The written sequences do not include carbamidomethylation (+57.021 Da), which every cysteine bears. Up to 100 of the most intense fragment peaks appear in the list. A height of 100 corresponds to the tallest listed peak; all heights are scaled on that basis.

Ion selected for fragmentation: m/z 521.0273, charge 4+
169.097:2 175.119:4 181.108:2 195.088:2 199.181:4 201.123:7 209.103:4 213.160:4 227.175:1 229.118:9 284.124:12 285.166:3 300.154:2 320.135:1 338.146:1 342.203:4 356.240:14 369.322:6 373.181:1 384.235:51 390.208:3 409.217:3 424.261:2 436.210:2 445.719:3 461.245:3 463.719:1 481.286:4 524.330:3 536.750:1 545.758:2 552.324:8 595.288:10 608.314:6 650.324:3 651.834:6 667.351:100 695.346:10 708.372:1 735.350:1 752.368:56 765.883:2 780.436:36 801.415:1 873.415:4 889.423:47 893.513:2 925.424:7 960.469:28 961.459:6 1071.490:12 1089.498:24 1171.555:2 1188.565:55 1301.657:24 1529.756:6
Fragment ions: y1 at 175.119 | y3 at 390.208 | y4 at 461.245 | y5 at 608.314 | y6 at 695.346 | y7 at 752.368 | y8 at 889.423 | y9 at 960.469 | y10 at 1089.498 | y11 at 1188.565 | y12 at 1301.657 | y14 at 1529.756 | b3 at 285.166 | b4 at 384.235 | b5 at 481.286 | b6 at 552.324 | b7 at 667.351 | b8 at 780.436 | b9 at 893.513 | y3-NH3 at 373.181 | y8-H2O²⁺ at 436.210 | y10-H2O at 1071.490 | y11-NH3 at 1171.555 | b7-NH3 at 650.324 | a4 at 356.240 | a6 at 524.330 | internal PA at 169.097 | internal AH-CO at 181.108 | internal HG at 195.088 | internal LI-CO at 199.181 | internal DL-CO at 201.123 | internal AH at 209.103 | internal IV at 213.160 | internal LI at 227.175 | internal DL at 229.118 | internal PAD at 284.124 | internal ADL at 300.154 | internal EAH-H2O at 320.135 | internal EAH at 338.146 | internal DLI at 342.203
Matches:
1. RAGVPADLIVEAHGSFASQR [99%]
Calculated monoisotopic mass: 2080.0814 Da
Explained intensity: 91%
Bonds covered: 16 of 19
Species: Sordaria macrospora
Order taken from the database: R1-G3, S18-Q19

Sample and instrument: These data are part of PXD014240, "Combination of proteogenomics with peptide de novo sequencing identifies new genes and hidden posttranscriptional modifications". In terms of species, the sample is from Sordaria macrospora. Cleaved with trypsin.